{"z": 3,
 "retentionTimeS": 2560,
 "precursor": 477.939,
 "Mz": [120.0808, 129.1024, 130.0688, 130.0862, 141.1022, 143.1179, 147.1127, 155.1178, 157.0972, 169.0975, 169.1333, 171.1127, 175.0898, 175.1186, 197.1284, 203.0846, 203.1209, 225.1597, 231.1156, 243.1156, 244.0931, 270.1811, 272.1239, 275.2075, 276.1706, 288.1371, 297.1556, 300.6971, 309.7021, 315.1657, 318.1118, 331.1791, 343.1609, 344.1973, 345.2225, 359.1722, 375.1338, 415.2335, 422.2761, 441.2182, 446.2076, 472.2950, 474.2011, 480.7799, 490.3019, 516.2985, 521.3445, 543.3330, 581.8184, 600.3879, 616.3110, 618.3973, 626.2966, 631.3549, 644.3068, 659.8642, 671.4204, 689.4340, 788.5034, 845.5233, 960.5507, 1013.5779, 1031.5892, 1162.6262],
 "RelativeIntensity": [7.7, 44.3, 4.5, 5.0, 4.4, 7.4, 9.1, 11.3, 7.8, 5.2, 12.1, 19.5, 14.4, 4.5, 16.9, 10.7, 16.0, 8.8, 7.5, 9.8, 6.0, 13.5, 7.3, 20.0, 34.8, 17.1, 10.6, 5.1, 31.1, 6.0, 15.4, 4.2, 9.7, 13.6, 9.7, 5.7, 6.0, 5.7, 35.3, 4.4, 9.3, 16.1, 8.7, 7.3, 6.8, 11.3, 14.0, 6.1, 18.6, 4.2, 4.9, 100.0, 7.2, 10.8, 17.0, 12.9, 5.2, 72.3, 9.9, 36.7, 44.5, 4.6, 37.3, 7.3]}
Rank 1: LGVMADGVAPVFKK (99%)
Theoretical neutral mass: 1430.7956 Da
Explained intensity: 89%
Bond coverage: 13 of 13
Protein match: WW domain-binding protein 4 (WBP4, O75554)
Organism: Homo sapiens
Identified fragments: [(120.0808, "immonium F"), (129.1024, "y1-18"), (130.0862, "y1-17"), (141.1022, "internal AP-28"), (143.1179, "a2"), (147.1127, "y1"), (157.0972, "internal GV"), (169.0975, "internal AP"), (169.1333, "internal PV-28"), (171.1127, "b2"), (175.0898, "internal MA-28"), (197.1284, "internal PV"), (203.0846, "internal MA"), (203.1209, "internal VM-28"), (231.1156, "internal VM"), (244.0931, "internal ADG"), (270.1811, "b3"), (272.1239, "internal DGV"), (275.2075, "y2"), (276.1706, "internal FK"), (288.1371, "internal GVM"), (309.7021, "y5^2+"), (318.1118, "internal MAD"), (343.1609, "internal ADGV"), (344.1973, "internal PVF"), (345.2225, "y6^2+"), (359.1722, "internal GVMA"), (375.1338, "internal MADG"), (415.2335, "internal APVF"), (422.2761, "y3"), (472.2950, "internal PVFK"), (480.7799, "y9^2+"), (516.2985, "y10^2+"), (521.3445, "y4"), (581.8184, "y11^2+"), (616.3110, "a7"), (618.3973, "y5"), (626.2966, "b7-18"), (631.3549, "y12^2+"), (644.3068, "b7"), (659.8642, "y13^2+"), (689.4340, "y6"), (788.5034, "y7"), (845.5233, "y8"), (960.5507, "y9"), (1013.5779, "y10-18"), (1031.5892, "y10"), (1162.6262, "y11")]

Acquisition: The biological source of the sample is Homo sapiens. The spectra were recorded with HCD fragmentation.